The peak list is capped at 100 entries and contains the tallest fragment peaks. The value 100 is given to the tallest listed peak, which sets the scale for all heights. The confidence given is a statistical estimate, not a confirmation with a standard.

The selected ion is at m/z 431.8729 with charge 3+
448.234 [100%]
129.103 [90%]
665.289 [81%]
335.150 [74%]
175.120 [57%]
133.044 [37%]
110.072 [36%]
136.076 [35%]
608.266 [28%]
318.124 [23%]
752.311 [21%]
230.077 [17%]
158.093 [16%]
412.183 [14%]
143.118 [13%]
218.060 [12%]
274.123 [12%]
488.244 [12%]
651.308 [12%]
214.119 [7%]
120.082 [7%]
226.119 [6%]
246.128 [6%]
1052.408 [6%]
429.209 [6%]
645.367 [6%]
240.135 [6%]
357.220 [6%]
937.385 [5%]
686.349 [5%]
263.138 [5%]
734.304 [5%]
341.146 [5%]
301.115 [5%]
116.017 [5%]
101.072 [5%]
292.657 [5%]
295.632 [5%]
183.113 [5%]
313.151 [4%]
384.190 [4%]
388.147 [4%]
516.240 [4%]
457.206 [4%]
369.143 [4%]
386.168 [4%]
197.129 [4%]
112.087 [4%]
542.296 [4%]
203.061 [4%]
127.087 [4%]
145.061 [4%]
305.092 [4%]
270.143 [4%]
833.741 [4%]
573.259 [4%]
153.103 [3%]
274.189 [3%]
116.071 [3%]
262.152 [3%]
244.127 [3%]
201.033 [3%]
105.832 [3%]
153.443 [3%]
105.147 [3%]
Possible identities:
1. IKDNASGC[Carbamidomethyl]LC[Carbamidomethyl]R (firm, 98%)
Modified residues: carbamidomethylation on C8 and carbamidomethylation on C10; Chemical formula: C50H88N18O18S2; Calculated monoisotopic mass: 1292.5965 Da; Precursor error: +0.3 ppm; Intensity explained: 61%; Bonds covered: 8 of 10; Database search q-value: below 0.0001; From protein: Karyopherin Kap123 (NCU05650, Q7S610); Protein positions: 977-987; Protein's organism: Neurospora crassa; Precursor neutral mass: 1292.597 Da; Order not shown by the fragments: I1-D3
Assigned peaks: y1 at 175.120, y2 at 335.150, y3 at 448.234, y4 at 608.266, y5 at 665.289, y6 at 752.311, y7^2 at 412.183, b3 at 357.220, b5 at 542.296, b7 at 686.349, y1-NH3 at 158.093, y2-NH3 at 318.124, y6-H2O at 734.304, b5-NH3^2 at 263.138, internal SG at 145.061, internal GC[Carbamidomethyl] at 218.060, internal DN at 230.077, internal C[Carbamidomethyl]L-CO at 246.128, internal C[Carbamidomethyl]L at 274.123, internal DNA at 301.115, internal SGC[Carbamidomethyl] at 305.092, internal DNAS at 388.147, internal KDNA at 429.209, imm. R-NH3 at 112.087, imm. C(cam) at 133.044

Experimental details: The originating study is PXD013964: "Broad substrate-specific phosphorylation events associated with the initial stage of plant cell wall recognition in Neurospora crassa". Taxon: Neurospora crassa. The protease used was trypsin. The instrument in this experiment was Q Exactive.